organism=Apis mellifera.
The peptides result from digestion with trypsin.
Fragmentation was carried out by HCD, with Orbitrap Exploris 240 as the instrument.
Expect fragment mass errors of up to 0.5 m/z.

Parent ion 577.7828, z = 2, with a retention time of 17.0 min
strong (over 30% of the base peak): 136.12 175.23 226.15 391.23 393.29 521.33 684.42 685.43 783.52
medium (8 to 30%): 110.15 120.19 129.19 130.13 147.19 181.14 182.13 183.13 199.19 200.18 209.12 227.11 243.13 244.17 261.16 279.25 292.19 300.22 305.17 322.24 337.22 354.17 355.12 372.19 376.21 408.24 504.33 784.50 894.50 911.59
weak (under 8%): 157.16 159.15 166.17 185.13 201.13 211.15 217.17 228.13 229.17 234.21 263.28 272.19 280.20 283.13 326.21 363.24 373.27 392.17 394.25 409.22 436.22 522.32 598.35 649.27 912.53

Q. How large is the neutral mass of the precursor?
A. 1153.551 Da, found by subtracting 1.00728 from the m/z and multiplying the difference by 2.

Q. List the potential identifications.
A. {"ENQVYQAFR": 0.99}

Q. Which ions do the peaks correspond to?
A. {"immonium F": 120.19, "immonium Y": 136.12, "y(1)-H2O": 157.16, "y(1)": 175.23, "b(2)-H2O": 226.15, "b(2)": 244.17, "y(4)++": 261.16, "y(2)-NH3": 305.17, "y(2)": 322.24, "b(3)-H2O": 354.17, "b(3)": 372.19, "y(3)-NH3": 376.21, "y(3)": 393.29, "y(3) isotope": 394.25, "y(4)-NH3": 504.33, "y(4)": 521.33, "y(4) isotope": 522.32, "y(5)": 684.42, "y(5) isotope": 685.43, "y(6)": 783.52, "y(6) isotope": 784.50, "y(7)-NH3": 894.50, "y(7)": 911.59, "y(7) isotope": 912.53}

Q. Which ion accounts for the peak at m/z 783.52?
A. That's y(6) at m/z 783.52, in other words the last 6 residues (VYQAFR), charge 1+.

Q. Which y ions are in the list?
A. y1, y2, y3, y4, y5, y6 and y7.

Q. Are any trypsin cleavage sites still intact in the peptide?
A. No missed sites.